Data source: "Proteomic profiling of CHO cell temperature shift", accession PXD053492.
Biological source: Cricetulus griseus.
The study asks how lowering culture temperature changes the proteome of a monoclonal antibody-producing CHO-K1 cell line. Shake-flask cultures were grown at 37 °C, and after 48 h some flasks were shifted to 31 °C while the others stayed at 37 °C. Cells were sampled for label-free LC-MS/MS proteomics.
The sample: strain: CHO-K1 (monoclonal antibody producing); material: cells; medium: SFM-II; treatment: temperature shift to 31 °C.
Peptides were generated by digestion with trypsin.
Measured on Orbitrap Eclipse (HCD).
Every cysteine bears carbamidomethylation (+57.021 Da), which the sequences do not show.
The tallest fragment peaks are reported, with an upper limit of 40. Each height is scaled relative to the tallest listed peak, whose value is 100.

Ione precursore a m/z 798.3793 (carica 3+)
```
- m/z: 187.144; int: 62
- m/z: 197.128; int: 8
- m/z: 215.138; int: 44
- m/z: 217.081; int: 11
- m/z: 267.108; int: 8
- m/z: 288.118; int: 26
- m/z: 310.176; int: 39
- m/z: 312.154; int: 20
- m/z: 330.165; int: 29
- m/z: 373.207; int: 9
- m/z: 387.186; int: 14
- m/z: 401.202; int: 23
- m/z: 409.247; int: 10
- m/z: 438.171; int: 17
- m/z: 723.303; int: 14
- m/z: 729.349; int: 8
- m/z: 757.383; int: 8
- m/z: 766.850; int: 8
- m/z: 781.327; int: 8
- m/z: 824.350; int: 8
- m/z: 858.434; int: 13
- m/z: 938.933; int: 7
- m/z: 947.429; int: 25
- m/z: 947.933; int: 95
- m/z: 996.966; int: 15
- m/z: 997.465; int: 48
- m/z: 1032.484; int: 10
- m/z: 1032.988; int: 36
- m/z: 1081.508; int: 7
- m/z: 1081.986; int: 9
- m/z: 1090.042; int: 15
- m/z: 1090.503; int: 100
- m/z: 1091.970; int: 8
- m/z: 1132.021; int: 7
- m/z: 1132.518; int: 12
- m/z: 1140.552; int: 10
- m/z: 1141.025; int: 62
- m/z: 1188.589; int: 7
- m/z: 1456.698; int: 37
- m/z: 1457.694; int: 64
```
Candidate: ITDAVGNEHPGDTEVTNSFVYK
ID confidence: 0.90
Modified residues: none | Molecular formula: C104H157N27O38 | Calculated monoisotopic mass: 2392.1183 Da | Mass error: -0.9 ppm | Explained intensity: 49% | Bond coverage: 9 of 21 | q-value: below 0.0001 | Neutral mass: 2392.116 Da | Order not shown by the fragments: I1-T2, G6-H9, P10-V15, N17-F19, Y21-K22
Peak labels:
187.144	a2
197.128	b2-H2O
215.138	b2
288.118	int TDA
310.176	y2
312.154	b3-H2O
330.165	b3
373.207	a4
387.186	int TDAV
401.202	b4
409.247	y3
438.171	int GNEH
757.383	y6
858.434	y7
947.429	y17 2+
996.966	y18 2+
1032.484	y19 2+
1456.698	y13
1457.694	y13 isotope